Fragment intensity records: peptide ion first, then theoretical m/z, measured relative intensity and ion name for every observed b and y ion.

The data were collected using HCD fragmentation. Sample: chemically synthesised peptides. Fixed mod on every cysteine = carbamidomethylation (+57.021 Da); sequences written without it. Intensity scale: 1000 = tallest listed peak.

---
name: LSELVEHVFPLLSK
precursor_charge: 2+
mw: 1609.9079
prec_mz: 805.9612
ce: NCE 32
mz_array: [147.113,201.123,234.145,330.166,347.229,443.250,454.248,460.313,470.784,527.782,535.306,542.318,557.366,576.308,584.840,632.850,641.382,671.361,704.434,705.903,749.419,803.503,808.420,907.488,940.561,1054.557,1069.604,1151.609,1168.672,1264.694,1281.757,1377.778,1410.799,1464.810]
intensity_array: [301,212,1000,734,399,292,32,74,105,38,48,72,913,91,92,24,130,79,516,100,140,277,373,559,388,563,427,73,248,276,65,108,35,23]
assignment: ["y1","b2","y2","b3","y3","b4","b8(2+)","y4","y8(2+)","b9(2+)","y9(2+)","b5","y5","b10(2+)","y10(2+)","b11(2+)","y11(2+)","b6","y6","y12(2+)","y13(2+)","y7","b7","b8","y8","b9","y9","b10","y10","b11","y11","b12","y12","b13"]

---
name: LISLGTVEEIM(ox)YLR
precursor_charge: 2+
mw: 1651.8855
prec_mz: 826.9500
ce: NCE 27
mz_array: [175.119,227.175,288.203,314.207,427.292,451.266,484.313,534.773,585.361,598.302,613.808,670.350,684.429,711.386,713.866,770.408,813.472,840.428,942.514,969.471,1055.598,1068.539,1169.587,1226.609,1339.693,1426.725]
intensity_array: [140,503,78,442,35,150,58,15,56,223,41,56,37,199,167,29,13,298,27,946,21,471,327,1000,188,571]
assignment: ["y1","b2","y2","b3","b4","y3","b5","y8(2+)","b6","y4","y10(2+)","y11(2+)","b7","y5","y12(2+)","y13(2+)","b8","y6","b9","y7","b10","y8","y9","y10","y11","y12"]

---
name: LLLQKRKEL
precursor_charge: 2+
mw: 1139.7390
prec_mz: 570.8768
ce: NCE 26
mz_array: [227.175,440.808,457.793,505.329,514.335,673.436,801.494,914.578]
intensity_array: [357,179,583,395,1000,236,351,298]
assignment: ["b2","b7(2+)","y7(2+)","b8(2+)","y8(2+)","y5","y6","y7"]

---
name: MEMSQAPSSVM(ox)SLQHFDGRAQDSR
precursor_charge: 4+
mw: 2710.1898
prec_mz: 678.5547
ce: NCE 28
mz_array: [175.119,261.090,262.151,392.131,395.202,452.715,479.163,526.249,555.258,576.274,588.281,594.779,607.221,617.292,646.302,658.808,678.653,702.332,715.350,732.375,745.019,758.866,774.029,789.396,817.710,832.384,881.918,925.434,968.950,1017.477,1052.995,1160.540]
intensity_array: [17,370,235,69,123,14,33,10,15,13,14,38,15,32,41,34,1000,278,17,28,18,51,42,26,45,84,35,51,50,217,61,13]
assignment: ["y1","b2","y2","b3","y7(2+)","y8(2+)","b4","y9(2+)","y14(3+)","y5","y15(3+)","y10(2+)","b5","y16(3+)","y17(3+)","y11(2+)","y18(3+)","y19(3+)","y12(2+)","y6","y20(3+)","y13(2+)","y21(3+)","y7","y22(3+)","y14(2+)","y15(2+)","y16(2+)","y17(2+)","y18(2+)","y19(2+)","y21(2+)"]

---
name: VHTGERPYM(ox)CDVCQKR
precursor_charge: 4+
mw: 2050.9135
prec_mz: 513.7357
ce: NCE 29
mz_array: [175.119,237.135,296.155,303.214,345.689,431.272,470.735,544.253,572.253,591.303,605.936,651.622,681.782,690.372,857.877,965.429]
intensity_array: [89,640,62,62,466,116,48,74,207,357,1000,95,199,57,70,55]
assignment: ["y1","b2","y4(2+)","y2","y5(2+)","y3","b8(2+)","b9(2+)","y13(3+)","y4","y14(3+)","y15(3+)","b11(2+)","y5","y13(2+)","y7"]

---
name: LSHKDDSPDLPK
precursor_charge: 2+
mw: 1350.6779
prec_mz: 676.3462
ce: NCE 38
mz_array: [147.113,244.166,338.182,357.250,466.277,498.225,569.329,576.288,619.804,656.361,696.331,783.363,886.415,995.443,1014.510,1108.527]
intensity_array: [276,1000,130,111,45,61,68,142,46,64,45,80,127,160,187,65]
assignment: ["y1","y2","b3","y3","b4","b9(2+)","y5","y10(2+)","y11(2+)","y6","b6","b7","y8","b9","y9","b10"]